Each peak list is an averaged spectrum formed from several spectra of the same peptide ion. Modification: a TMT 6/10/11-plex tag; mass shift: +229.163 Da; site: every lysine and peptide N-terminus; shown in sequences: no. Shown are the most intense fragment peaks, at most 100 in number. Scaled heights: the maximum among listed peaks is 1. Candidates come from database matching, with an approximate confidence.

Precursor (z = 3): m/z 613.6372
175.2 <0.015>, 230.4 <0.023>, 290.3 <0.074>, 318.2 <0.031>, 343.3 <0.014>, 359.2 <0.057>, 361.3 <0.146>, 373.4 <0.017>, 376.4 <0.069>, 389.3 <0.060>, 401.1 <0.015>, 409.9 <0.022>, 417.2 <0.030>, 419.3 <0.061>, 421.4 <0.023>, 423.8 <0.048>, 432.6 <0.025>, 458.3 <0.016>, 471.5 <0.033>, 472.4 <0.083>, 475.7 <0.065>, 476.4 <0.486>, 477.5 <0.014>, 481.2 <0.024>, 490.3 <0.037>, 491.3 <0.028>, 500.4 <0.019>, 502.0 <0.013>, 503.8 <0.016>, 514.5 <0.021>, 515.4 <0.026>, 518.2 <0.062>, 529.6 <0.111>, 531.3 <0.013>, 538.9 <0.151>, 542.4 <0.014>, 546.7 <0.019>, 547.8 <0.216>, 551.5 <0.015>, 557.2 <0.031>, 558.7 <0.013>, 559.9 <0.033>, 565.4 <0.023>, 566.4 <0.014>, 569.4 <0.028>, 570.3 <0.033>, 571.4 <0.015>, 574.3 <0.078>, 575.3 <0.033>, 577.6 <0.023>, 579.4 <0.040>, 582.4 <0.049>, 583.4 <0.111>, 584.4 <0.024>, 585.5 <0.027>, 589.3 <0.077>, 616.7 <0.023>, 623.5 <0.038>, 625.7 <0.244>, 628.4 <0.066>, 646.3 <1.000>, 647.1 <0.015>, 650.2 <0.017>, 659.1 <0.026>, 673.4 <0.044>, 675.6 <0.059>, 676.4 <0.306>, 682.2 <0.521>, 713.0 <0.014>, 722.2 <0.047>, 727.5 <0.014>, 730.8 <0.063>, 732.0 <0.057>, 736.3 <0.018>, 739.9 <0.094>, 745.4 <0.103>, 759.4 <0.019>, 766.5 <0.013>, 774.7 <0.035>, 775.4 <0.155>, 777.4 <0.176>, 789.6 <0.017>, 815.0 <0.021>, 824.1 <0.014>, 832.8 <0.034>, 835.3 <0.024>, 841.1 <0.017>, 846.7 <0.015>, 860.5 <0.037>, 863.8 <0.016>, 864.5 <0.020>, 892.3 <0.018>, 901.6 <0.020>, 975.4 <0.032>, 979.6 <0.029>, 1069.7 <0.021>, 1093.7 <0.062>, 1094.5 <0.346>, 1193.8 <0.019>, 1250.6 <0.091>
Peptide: EIGFTSDDVGLDADR
Assignment confidence: firm, 99%
Mods: only the fixed ones
Monoisotopic mass: 1837.8897 Da
Intensity explained: 68%
Order not shown by the fragments: G3-F4, D14-R15
Fragment ions: y2 = 290.3, y3 = 361.3, y4 = 476.4, y5 = 589.3, y6 = 646.3, y7 = 745.4, y8 = 860.5, y9 = 975.4, y11++ = 582.4, b1 = 359.2, b2 = 472.4, b4 = 676.4, b5 = 777.4, b6 = 864.5, b7 = 979.6, b7++ = 490.3, b8 = 1094.5, b8++ = 547.8, b10 = 1250.6, b10++ = 625.7, b11++ = 682.2, b12++ = 739.9, b13++ = 775.4, y6-H2O = 628.4, b8-H2O++ = 538.9, b11-H2O++ = 673.4, y4 isotope = 477.5

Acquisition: Taxonomy: Zea mays. Ion dissociation was performed by CID. MS2 resolution: low (0.5 m/z tolerance).